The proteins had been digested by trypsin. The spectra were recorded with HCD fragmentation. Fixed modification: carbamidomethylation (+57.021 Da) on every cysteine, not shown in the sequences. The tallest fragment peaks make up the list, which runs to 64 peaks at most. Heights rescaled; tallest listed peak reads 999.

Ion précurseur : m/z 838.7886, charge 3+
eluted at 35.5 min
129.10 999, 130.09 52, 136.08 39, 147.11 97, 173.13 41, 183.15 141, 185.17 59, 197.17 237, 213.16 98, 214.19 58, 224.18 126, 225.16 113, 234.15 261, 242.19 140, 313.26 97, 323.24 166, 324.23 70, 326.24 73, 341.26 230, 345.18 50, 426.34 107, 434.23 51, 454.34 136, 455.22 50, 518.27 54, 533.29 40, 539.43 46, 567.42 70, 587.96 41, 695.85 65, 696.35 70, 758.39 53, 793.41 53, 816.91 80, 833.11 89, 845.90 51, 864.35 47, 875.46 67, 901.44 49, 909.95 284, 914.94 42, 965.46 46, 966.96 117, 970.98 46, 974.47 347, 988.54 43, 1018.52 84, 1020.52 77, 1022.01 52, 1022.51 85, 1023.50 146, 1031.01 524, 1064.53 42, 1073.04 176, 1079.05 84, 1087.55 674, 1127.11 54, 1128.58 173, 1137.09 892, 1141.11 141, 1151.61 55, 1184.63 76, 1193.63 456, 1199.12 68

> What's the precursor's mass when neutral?
2513.344 Da, the result of (m/z minus 1.00728) times 3.

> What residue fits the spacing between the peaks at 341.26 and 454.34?
The distance between the peaks is 113.08, which fits the residue mass of leucine or isoleucine (L/I), 113.08.

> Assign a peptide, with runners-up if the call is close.
KLVILEGELERSEERAEVAESK 0.99

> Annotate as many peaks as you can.
147.11 y1, 234.15 y2, 434.23 y4, 533.29 y5, 1018.52 y9, 695.85 y12^2, 816.91 y14^2, 909.95 y16^2, 974.47 y17^2, 1031.01 y18^2, 1087.55 y19^2, 1137.09 y20^2, 758.39 y20^3, 1193.63 y21^2, 242.19 b2, 341.26 b3, 454.34 b4, 567.42 b5, 1141.11 b20^2, 1184.63 b21^2, 129.10 y1-H2O, 130.09 y1-NH3, 345.18 y3-H2O, 901.44 y16-NH3^2, 965.46 y17-H2O^2, 1022.01 y18-H2O^2, 1079.05 y19-NH3^2, 1128.58 y20-NH3^2, 224.18 b2-H2O, 225.16 b2-NH3, 323.24 b3-H2O, 324.23 b3-NH3, 214.19 a2, 313.26 a3, 426.34 a4, 539.43 a5, 833.11 prec-NH3^3, 185.17 internal LV-CO, 213.16 internal LV, 326.24 internal LVI, 696.35 y12^2 13C, 1022.51 y18-H2O^2 13C